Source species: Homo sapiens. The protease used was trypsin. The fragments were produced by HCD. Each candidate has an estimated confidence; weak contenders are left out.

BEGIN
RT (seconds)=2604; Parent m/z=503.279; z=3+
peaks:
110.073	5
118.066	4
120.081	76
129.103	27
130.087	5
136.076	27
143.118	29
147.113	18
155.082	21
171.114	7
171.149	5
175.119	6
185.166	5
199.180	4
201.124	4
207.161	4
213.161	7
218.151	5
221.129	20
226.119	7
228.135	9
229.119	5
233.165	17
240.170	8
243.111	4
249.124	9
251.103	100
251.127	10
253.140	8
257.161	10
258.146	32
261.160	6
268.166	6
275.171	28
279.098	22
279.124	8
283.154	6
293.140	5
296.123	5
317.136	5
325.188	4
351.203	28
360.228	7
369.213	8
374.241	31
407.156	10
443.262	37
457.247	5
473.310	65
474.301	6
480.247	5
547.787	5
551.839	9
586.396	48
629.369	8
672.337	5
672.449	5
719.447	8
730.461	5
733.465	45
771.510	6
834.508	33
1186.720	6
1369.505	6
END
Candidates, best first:
1. DYQPGITFIVVQK [high, 99%]
Modifications: none
Theoretical neutral mass: 1506.8082 Da
Intensity explained: 76%
Bond coverage: 10 of 12
Source protein: Protein argonaute-2 (AGO2, Q9UKV8)
Position in protein: 697-709
Neutral mass: 1506.815 Da
Residues the ladder does not order: D1-Y2, P4-G5
Identified fragments:
147.113,y1 +K
275.171,y2 +Q
374.241,y3 +V
473.310,y4 +V
586.396,y5 +I
733.465,y6 +F
834.508,y7 +T
474.301,y8^2 +I
279.098,b2 +DY
407.156,b3 +Q
129.103,y1-18
130.087,y1-17
257.161,y2-18
258.146,y2-17
251.103,a2
143.118,int. GI-28
155.082,int. PG
171.114,int. GI
185.166,int. IV-28
213.161,int. IV
221.129,int. TF-28
226.119,int. QP
228.135,int. VQ
233.165,int. FI-28
249.124,int. TF
261.160,int. FI
268.166,int. PGI
360.228,int. FIV
369.213,int. PGIT
629.369,int. PGITFI
120.081,F immonium
136.076,Y immonium